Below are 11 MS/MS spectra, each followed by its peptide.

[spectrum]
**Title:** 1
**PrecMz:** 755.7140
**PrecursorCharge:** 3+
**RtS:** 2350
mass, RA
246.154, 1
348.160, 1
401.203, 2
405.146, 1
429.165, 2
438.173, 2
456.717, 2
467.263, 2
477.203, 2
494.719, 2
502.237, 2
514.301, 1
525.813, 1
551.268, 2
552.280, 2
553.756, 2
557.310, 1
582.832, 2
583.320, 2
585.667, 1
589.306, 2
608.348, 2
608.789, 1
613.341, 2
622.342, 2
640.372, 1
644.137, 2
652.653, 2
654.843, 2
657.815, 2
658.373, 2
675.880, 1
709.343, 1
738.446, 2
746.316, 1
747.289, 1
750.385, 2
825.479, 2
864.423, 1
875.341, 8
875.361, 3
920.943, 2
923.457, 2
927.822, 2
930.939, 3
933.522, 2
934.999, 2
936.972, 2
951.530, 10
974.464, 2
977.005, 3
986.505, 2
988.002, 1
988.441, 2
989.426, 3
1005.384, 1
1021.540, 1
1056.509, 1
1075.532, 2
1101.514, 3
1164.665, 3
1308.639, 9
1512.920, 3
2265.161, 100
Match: RGQC[+57.0215]DEELINVTNKNSLFK
Confidence in the match: very likely, 90%
Elemental formula: C95H157N29O33S | Calculated mass: 2264.1219 Da | Observed mass: 2264.120 Da
Peaks accounted for:
ion	m/z
b7-H2O++	429.165
b7++	438.173
y8-H2O++	467.263
b8++	494.719
y9++	525.813
b9++	551.268
y10++	582.832
y5	608.348
b11++	657.815
b7	875.341
b16-H2O++	920.943
y8-H2O	933.522
y8	951.530
b17++	986.505
b8	988.441
b9	1101.514
y10	1164.665
parent	2265.161

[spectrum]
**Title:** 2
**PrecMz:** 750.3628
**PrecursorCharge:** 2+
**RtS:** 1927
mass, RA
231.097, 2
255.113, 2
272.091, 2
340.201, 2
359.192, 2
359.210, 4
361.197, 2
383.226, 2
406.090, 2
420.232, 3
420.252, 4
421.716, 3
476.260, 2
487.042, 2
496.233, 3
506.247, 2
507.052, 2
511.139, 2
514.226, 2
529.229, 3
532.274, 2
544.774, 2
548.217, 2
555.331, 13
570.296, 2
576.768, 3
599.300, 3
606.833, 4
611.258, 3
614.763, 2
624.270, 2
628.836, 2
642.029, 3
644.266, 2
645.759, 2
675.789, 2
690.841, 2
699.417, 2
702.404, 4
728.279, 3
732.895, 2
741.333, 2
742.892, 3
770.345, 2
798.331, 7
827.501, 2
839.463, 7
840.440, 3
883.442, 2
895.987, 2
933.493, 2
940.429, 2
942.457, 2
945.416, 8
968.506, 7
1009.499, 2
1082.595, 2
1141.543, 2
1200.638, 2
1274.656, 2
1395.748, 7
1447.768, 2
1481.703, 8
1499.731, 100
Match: SSDEIEHFPVPSR
Confidence in the match: very likely, 90%
Elemental formula: C65H98N18O23 | Calculated mass: 1498.7052 Da | Observed mass: 1498.711 Da
Peaks accounted for:
ion	m/z
b3-H2O	272.091
y3	359.210
y7++	420.232
b5-H2O	514.226
y5	555.331
y6	702.404
a7	770.345
b7	798.331
y7	839.463
b8	945.416
y8	968.506
b10	1141.543
parent	1499.731

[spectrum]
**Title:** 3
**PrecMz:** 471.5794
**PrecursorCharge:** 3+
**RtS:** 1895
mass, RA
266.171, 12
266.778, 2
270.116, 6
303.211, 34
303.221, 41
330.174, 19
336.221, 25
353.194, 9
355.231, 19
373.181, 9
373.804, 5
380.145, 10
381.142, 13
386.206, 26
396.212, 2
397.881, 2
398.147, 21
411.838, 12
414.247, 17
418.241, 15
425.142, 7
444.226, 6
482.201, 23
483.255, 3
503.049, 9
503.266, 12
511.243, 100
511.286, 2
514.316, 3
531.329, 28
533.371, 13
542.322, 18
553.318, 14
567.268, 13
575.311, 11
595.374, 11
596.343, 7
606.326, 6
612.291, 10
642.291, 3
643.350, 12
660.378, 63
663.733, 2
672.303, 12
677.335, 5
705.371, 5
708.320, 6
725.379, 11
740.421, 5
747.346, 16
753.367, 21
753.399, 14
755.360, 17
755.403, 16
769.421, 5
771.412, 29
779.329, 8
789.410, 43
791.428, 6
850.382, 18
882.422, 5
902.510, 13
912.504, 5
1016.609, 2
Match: HMEIIEEIDKR
Confidence in the match: near certain, 99%
Elemental formula: C60H101N17O20S | Calculated mass: 1411.7129 Da | Observed mass: 1411.716 Da
Peaks accounted for:
ion	m/z
y4++	266.171
y2	303.211
b3-H2O	380.145
y6-H2O++	386.206
b3	398.147
y3	418.241
b4	511.243
y4	531.329
y5-NH3	643.350
y5	660.378
b6	753.367
y6-H2O	771.412
y6	789.410
b7	882.422
y7	902.510

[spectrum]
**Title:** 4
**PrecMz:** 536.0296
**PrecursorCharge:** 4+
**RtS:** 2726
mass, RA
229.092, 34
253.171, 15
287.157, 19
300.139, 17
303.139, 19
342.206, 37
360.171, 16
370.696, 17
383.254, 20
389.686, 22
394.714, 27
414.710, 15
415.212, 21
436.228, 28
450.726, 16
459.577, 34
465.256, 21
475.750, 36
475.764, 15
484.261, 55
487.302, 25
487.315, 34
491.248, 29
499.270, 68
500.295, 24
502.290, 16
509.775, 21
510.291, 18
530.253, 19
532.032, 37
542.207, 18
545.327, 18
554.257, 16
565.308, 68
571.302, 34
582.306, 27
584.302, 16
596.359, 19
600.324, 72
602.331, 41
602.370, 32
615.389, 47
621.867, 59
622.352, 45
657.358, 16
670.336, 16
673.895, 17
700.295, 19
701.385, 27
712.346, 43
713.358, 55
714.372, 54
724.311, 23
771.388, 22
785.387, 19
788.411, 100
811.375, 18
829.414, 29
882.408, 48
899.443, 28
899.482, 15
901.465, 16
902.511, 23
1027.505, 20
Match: IRNDTNNAILDLWDSPKR
Confidence in the match: very likely, 90%
Elemental formula: C92H149N29O30 | Calculated mass: 2140.1025 Da | Observed mass: 2140.089 Da
Peaks accounted for:
ion	m/z
b2-NH3	253.171
internal ILD	342.206
y6++	394.714
b7++	414.710
y4	487.302
b4	499.270
y9++	565.308
b5-H2O	582.306
b5	600.324
y5	602.331
y6-NH3	771.388
y6	788.411
b7-NH3	811.375
b8-NH3	882.408
b8	899.443

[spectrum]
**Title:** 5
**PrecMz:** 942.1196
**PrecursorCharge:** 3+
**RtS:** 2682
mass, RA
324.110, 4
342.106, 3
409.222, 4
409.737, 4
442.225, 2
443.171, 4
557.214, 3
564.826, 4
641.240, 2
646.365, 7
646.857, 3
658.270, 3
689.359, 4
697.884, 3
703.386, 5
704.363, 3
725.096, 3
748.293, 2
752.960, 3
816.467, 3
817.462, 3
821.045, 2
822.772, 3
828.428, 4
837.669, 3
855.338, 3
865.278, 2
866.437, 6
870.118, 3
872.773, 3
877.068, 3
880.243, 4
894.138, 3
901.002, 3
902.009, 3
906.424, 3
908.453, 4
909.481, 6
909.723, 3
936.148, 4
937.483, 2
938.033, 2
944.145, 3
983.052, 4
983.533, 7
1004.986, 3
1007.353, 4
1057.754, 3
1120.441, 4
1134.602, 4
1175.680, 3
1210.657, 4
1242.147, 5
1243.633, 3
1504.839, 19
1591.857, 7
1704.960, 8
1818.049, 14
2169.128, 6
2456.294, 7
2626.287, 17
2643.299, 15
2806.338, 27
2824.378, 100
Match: TVDKSTGKPTLYNVSLIM[+15.9949]SDTGGTC[+57.0215]Y
Confidence in the match: very likely, 90%
Elemental formula: C120H194N30O44S2 | Calculated mass: 2823.3307 Da | Observed mass: 2823.337 Da
Peaks accounted for:
ion	m/z
b8++	409.222
y3	443.171
y5	557.214
b11++	564.826
b12++	646.365
y6	658.270
b7	689.359
b13++	703.386
b8	817.462
b17-NH3++	901.002
b18++	983.052
y9	1007.353
y10	1120.441
b21++	1134.602
b24++	1242.147
b14	1504.839
b15	1591.857
b16	1704.960
b17	1818.049
b25-NH3	2626.287
b25	2643.299
parent	2824.378

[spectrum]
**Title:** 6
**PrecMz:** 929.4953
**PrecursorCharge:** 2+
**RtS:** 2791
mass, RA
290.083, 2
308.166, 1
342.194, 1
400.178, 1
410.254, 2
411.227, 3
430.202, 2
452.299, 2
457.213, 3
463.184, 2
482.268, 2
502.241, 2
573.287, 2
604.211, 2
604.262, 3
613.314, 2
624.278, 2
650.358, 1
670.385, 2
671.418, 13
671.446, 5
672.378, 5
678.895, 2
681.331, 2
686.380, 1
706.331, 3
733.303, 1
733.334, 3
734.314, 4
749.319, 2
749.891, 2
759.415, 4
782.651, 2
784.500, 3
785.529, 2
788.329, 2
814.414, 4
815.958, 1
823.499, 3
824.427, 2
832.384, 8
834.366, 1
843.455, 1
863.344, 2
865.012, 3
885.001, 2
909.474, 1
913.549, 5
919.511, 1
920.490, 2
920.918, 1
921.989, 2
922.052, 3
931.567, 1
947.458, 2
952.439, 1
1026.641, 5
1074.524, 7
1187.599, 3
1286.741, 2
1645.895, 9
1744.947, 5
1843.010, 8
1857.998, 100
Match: IVEC[+57.0215]AC[+57.0215]VIELPELKGK
Confidence in the match: very likely, 90%
Elemental formula: C81H140N20O25S2 | Calculated mass: 1856.9740 Da | Observed mass: 1856.976 Da
Peaks accounted for:
ion	m/z
b4	502.241
b5	573.287
y12-NH3++	670.385
y6	671.418
y12++	678.895
b6	733.303
y7	784.500
b7	832.384
y8	913.549
y9	1026.641
b9	1074.524
b10	1187.599
y15	1744.947
parent	1857.998

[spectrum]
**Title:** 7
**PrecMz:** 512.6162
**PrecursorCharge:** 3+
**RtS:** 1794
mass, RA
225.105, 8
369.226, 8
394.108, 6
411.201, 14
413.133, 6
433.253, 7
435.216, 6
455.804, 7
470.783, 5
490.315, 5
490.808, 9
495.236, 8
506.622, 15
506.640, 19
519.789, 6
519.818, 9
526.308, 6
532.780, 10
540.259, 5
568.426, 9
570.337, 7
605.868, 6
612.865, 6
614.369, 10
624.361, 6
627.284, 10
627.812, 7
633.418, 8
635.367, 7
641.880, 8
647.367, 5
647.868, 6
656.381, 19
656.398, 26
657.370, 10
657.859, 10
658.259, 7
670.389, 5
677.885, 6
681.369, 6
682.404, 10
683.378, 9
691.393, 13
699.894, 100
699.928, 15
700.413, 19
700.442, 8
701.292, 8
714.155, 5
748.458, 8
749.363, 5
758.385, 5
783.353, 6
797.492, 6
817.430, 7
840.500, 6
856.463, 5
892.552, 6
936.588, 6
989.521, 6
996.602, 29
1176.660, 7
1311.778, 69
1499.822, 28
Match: HSSVESPLRLPTGR
Confidence in the match: near certain, 99%
Elemental formula: C65H110N22O21 | Calculated mass: 1534.8216 Da | Observed mass: 1534.827 Da
Peaks accounted for:
ion	m/z
b4	411.201
parent-H2O+++	506.622
y5-NH3	526.308
y11++	612.865
b6	627.284
y12-H2O++	647.367
y12-NH3++	647.868
y12++	656.381
b13++	681.369
y6-NH3	682.404
y13-NH3++	691.393
y13++	699.894
y8-NH3	892.552
y9	996.602

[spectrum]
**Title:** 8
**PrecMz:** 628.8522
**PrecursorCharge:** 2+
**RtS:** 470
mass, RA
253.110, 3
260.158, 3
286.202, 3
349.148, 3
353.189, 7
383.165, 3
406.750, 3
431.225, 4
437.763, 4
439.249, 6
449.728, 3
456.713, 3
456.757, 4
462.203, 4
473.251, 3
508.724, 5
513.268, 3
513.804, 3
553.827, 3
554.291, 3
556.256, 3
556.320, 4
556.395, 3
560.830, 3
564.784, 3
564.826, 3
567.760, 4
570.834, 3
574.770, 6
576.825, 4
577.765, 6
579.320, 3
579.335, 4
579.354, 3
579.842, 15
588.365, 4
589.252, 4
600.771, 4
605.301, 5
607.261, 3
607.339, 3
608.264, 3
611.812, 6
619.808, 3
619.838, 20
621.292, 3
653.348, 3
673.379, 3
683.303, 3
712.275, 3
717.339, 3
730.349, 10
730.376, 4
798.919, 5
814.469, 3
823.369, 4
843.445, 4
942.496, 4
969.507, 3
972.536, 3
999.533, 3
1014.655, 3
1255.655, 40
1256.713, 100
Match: KSVVLGSHTGSGK
Confidence in the match: very likely, 90%
Elemental formula: C53H93N17O18 | Calculated mass: 1255.6884 Da | Organism: Arabidopsis thaliana | Observed mass: 1255.690 Da
Peaks accounted for:
ion	m/z
y5-H2O	431.225
parent-H2O++	619.838
y8	730.349
y9	843.445
y10	942.496

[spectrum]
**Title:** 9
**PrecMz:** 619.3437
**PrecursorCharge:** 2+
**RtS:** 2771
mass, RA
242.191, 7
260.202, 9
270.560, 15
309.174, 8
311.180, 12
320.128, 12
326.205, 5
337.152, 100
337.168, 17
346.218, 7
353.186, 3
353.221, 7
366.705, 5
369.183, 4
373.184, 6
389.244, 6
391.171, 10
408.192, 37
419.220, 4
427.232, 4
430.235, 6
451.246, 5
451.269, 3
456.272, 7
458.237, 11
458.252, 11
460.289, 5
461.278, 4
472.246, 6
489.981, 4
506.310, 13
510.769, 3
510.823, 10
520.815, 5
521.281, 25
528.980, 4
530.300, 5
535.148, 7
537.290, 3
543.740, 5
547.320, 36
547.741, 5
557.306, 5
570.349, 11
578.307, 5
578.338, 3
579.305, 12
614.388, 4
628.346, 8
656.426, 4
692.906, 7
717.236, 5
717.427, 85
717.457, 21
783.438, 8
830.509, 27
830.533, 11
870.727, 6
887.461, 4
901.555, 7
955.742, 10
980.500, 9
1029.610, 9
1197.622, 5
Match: [-17.0265]-QPQALGISAELK
Confidence in the match: very likely, 90%
Elemental formula: C55H92N14O18 | Calculated mass: 1236.6714 Da | Organism: Arabidopsis thaliana | Observed mass: 1236.673 Da
Peaks accounted for:
ion	m/z
y2-H2O	242.191
y2	260.202
b3-NH3	320.128
b3	337.152
y3	389.244
b4-NH3	391.171
b4	408.192
y9++	451.269
y4	460.289
y10-H2O++	506.310
b5	521.281
y5	547.320
b6	578.307
y7	717.427
y8	830.509
y9	901.555
y10	1029.610

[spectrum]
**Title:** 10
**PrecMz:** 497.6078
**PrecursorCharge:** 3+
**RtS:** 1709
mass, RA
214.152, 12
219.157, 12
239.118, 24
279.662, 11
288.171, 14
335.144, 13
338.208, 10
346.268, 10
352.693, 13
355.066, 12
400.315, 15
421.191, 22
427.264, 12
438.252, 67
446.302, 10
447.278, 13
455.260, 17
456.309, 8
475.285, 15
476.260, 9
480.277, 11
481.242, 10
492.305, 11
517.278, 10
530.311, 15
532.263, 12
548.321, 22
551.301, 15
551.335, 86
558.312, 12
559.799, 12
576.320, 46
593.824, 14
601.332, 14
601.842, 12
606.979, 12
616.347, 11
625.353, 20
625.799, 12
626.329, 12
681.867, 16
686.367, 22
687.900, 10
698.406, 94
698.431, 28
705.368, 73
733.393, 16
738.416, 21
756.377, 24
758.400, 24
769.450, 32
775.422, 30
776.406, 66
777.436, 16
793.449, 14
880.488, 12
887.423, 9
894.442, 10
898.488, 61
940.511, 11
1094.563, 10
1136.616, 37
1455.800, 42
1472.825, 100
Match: QIIHTEAFIGHPK
Confidence in the match: near certain, 99%
Elemental formula: C69H107N19O18 | Calculated mass: 1489.8041 Da | Observed mass: 1489.802 Da
Peaks accounted for:
ion	m/z
internal HT	239.118
b5-H2O++	288.171
b3-NH3	338.208
b6-H2O++	352.693
y4	438.252
internal IHTE	481.242
b4	492.305
y5	551.335
y10-H2O++	559.799
b5-NH3	576.320
y11-H2O++	616.347
y11++	625.353
y6	698.406
b6-NH3	705.368
y7	769.450
b7-H2O	775.422
b7-NH3	776.406
y8-H2O	880.488
y8	898.488
b8	940.511

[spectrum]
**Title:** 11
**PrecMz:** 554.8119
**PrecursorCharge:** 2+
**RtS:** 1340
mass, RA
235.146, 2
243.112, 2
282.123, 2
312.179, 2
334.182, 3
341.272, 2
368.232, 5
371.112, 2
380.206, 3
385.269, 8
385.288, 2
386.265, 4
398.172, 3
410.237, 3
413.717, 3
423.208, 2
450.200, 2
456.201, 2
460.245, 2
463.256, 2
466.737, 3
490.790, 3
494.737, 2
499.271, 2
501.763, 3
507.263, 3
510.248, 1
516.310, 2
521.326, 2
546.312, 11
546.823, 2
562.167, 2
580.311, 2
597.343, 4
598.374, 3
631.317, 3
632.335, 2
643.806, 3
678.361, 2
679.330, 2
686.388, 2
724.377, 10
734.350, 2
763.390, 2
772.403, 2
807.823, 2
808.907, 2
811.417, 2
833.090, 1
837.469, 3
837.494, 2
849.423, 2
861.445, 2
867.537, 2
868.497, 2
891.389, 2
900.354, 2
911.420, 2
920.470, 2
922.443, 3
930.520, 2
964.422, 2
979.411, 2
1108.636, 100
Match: QNLRPDIPR
Confidence in the match: very likely, 90%
Elemental formula: C47H81N17O14 | Calculated mass: 1107.6149 Da | Observed mass: 1107.609 Da
Peaks accounted for:
ion	m/z
b2	243.112
y3-NH3	368.232
b7-H2O++	410.237
y8++	490.790
parent-NH3++	546.312
y5-NH3	580.311
y5	597.343
b6	724.377
b7	837.469
parent	1108.636

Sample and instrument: This sample is of Arabidopsis thaliana origin. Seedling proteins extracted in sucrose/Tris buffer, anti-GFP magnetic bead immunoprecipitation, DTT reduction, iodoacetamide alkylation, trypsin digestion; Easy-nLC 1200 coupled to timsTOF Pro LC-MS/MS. Experimental condition: material: seedlings; time: 10 days; extract: anti-GFP immunoprecipitation. The digesting enzyme was trypsin. Instrument: timsTOF Pro; fragmentation: CID.